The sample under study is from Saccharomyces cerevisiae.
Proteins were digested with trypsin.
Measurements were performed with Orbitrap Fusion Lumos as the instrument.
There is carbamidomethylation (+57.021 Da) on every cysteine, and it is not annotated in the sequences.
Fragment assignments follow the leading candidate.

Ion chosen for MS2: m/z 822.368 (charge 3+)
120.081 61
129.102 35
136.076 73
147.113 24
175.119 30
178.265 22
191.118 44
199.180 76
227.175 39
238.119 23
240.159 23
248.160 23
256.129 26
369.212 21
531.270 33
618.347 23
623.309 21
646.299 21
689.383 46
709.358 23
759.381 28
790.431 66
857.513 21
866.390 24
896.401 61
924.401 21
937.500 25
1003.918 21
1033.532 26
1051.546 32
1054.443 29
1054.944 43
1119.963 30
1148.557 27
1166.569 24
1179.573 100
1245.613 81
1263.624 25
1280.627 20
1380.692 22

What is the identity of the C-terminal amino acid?
Arginine, i.e. R.

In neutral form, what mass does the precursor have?
Subtract 1.00728 from the m/z and multiply the result by 3: 2464.082 Da.

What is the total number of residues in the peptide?
It has 19 residues.

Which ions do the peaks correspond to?
imm Y 136.08, y1 175.12, a2 199.18, b2 227.18, y4 531.27, y5 646.30, y6 759.38, y13²⁺ 866.39, y15²⁺ 1003.92, y16²⁺ 1054.44, y16²⁺+i 1054.94, y17²⁺ 1119.96, y9 1179.57, y10 1280.63

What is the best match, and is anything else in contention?
LIMTCDYCQTPWHLDCVPR, 0.99

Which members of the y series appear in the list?
y1, y4, y5, y6, y9, y10, y13, y15, y16 and y17.

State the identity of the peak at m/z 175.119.
mz=175.119; ion=y1; description=the last residue (R), charge 1+

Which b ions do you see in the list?
b2.